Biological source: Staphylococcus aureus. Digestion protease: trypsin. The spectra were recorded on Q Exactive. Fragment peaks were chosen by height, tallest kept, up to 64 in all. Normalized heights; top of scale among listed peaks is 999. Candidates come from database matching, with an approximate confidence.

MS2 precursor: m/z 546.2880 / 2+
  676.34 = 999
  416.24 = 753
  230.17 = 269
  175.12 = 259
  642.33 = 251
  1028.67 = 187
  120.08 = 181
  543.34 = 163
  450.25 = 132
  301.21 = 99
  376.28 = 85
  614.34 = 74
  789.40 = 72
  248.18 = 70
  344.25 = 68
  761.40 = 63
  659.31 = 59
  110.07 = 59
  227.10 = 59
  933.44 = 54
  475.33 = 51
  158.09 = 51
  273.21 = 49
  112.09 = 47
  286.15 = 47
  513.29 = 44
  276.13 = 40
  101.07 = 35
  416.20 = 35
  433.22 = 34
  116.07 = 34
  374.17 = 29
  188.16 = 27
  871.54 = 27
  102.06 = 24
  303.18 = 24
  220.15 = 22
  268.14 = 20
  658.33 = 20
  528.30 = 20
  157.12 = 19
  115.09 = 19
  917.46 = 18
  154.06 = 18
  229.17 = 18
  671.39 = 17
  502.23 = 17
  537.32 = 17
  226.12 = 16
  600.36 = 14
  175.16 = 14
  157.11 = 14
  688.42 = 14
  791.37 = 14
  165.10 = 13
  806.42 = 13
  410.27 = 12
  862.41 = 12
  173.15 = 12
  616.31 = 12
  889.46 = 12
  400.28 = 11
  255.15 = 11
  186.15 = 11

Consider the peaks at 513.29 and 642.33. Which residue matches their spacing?
With a residue mass of 129.04, glutamate (E) matches the gap of 129.04.

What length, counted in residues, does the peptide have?
It contains 7 residues.

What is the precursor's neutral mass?
The neutral mass is 1090.561 Da, from (m/z − 1.00728) × 2.

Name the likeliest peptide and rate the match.
[TMT6plex]-ADPEFQR (99%)

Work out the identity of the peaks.
676.34 -> y5; 416.24 -> b2; 230.17 -> whole tag; 175.12 -> y1; 642.33 -> b4; 120.08 -> imm(F); 450.25 -> y3; 301.21 -> b1; 614.34 -> a4; 789.40 -> b5; 761.40 -> a5; 659.31 -> y5-NH3; 227.10 -> internal-PE; 158.09 -> y1-NH3; 273.21 -> a1; 112.09 -> imm(R-NH3); 286.15 -> y2-NH3; 513.29 -> b3; 276.13 -> internal-FQ; 101.07 -> imm(Q); 433.22 -> y3-NH3; 374.17 -> internal-PEF; 102.06 -> imm(E); 303.18 -> y2; 658.33 -> y5-H2O; 917.46 -> b6; 502.23 -> internal-PEFQ; 157.11 -> y1-H2O; 791.37 -> y6; 889.46 -> a6